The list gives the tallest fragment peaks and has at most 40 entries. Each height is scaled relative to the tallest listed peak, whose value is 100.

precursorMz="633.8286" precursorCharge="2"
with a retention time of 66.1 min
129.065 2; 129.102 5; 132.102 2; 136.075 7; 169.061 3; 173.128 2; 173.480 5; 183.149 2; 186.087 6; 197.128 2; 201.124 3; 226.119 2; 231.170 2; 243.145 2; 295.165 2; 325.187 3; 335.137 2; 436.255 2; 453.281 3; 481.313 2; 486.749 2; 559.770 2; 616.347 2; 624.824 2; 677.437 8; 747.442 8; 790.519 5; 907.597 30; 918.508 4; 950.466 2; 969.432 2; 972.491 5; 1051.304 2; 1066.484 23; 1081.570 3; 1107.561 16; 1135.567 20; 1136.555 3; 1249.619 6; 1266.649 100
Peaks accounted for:
* 132.102 = y1
* 295.165 = y2
* 747.442 = y6
* 918.508 = y8
* 1081.570 = y9
* 186.087 = b2
* 972.491 = b9
* 486.749 = b9++
* 1135.567 = b10
* 169.061 = b2-NH3
* 559.770 = b10-NH3++
* 1107.561 = a10
* 624.824 = prec-H2O++
* 1266.649 = prec
* 325.187 = int. NPL
* 335.137 = int. YGN
* 453.281 = int. PLNK
* 616.347 = int. PLNKY
* 136.075 = Imm-Y
Possible identities: {"GQYGNPLNKYI": "99%"}
Modifications: none
Chemical formula: C58H87N15O17
Cleavages seen: 5 of 10
Species: Homo sapiens
Observed mass: 1265.643 Da
Order not fixed by the main ion series: G1-Q2, G4-N5, P6-K9

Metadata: Taxonomy: Homo sapiens. Experimental condition: run type: fraction series; strain: SK-N-MC expressing HLA-A*02:01; material: cells; health: Ewing sarcoma; treatment: untreated; extract: HLA class I peptides (bb7.2 immunoprecipitation); fraction: 3. Note that the peptides were measured with no protease digestion. MS instrument: Orbitrap Fusion.